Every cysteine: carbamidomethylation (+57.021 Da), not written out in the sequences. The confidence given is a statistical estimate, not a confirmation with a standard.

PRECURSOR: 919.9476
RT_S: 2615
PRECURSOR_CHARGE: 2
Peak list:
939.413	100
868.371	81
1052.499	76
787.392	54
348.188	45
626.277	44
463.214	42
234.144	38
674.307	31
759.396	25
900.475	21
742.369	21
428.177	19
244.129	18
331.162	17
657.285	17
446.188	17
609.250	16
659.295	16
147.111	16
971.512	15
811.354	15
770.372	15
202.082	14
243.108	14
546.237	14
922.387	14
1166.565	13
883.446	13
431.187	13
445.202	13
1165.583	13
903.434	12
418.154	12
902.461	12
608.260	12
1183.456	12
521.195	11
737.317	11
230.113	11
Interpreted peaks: 147.111 y1, 234.144 y2, 348.188 y3, 463.214 y4, 626.277 y5, 811.354 y7, 868.371 y8, 939.413 y9, 1052.499 y10, 1165.583 y11, 244.129 b2, 331.162 b3, 445.202 b4, 674.307 b6, 787.392 b7, 900.475 b8, 971.512 b9, 446.188 y4-NH3, 608.260 y5-H2O, 609.250 y5-NH3, 922.387 y9-NH3, 428.177 b4-NH3, 657.285 b6-NH3, 770.372 b7-NH3, 883.446 b8-NH3, 759.396 a7, 202.082 internal SN, 230.113 internal TQ, 243.108 internal GGQ, 418.154 internal N(deam)SNT, 431.187 internal SNTQ, 521.195 internal QYDN
Top candidate: KN(deam)SNTQIIAGGQYDNSK (likely); alternatively KNSN(deam)TQIIAGGQYDNSK (long shot)
Positional isomers that this scan does not fully resolve.
Protein match: Multifunctional fusion protein (g.33760, A0A1B6GJ23)
Protein positions: 415-431
Precursor neutral mass: 1837.881 Da

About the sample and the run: Protease used: trypsin. Note that the instrument was Orbitrap Fusion Lumos.